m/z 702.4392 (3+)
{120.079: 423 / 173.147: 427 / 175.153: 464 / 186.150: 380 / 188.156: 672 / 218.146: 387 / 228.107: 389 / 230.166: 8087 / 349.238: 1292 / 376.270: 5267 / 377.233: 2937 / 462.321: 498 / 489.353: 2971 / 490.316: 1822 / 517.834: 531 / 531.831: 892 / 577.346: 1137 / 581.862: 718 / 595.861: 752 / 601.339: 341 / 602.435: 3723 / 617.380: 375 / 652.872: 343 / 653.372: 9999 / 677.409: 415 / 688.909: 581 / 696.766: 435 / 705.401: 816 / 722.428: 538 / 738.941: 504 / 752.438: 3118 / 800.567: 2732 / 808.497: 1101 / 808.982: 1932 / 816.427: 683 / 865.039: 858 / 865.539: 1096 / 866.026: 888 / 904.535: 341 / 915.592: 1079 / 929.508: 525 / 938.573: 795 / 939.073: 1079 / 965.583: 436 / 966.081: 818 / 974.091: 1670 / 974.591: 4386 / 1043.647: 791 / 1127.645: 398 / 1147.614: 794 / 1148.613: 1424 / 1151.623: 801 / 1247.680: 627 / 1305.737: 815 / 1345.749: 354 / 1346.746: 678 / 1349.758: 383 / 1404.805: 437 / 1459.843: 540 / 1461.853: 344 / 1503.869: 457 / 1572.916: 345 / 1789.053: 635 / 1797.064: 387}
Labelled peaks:
* 120.079 = immonium F
* 230.166 = tag ion
* 349.238 = a1+
* 376.270 = y1+
* 377.233 = b1+
* 462.321 = a2+
* 489.353 = y2+
* 490.316 = b2+
* 531.831 = b5++
* 577.346 = b3+
* 595.861 = b6++
* 601.339 = int(K[TMT6plex]QD)
* 602.435 = y3+
* 653.372 = b7++
* 677.409 = a4+
* 696.766 = prec-NH3+++
* 705.401 = b4+
* 752.438 = b9++
* 800.567 = y5+
* 808.497 = y10++
* 808.982 = b10++
* 865.039 = y11++
* 865.539 = y11++ 13C
* 915.592 = y6+
* 1043.647 = y7+
* 1305.737 = b7+
* 1404.805 = b8+
* 1503.869 = b9+
Likeliest peptide: [TMT6plex]-FLSQK[TMT6plex]QDVVLIK[TMT6plex]
Assignment confidence: confident, 99%
Next best: nothing close
Mods: a TMT 6/10/11-plex tag on the N-terminus, a TMT 6/10/11-plex tag on K5 and a TMT 6/10/11-plex tag on K12
Precursor mass error: -12.8 ppm
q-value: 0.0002

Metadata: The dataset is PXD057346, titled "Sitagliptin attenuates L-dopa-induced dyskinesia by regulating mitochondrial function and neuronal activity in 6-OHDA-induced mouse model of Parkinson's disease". The sample was taken from Mus musculus. Recorded for this sample: run type: fraction series; material: striatum; mixed conditions: vehicle + L-dopa and sitagliptin + L-dopa; fraction: fraction 05. Proteolysis: trypsin. Mass spectrometer: Orbitrap Exploris 240. Fragmentation method: HCD.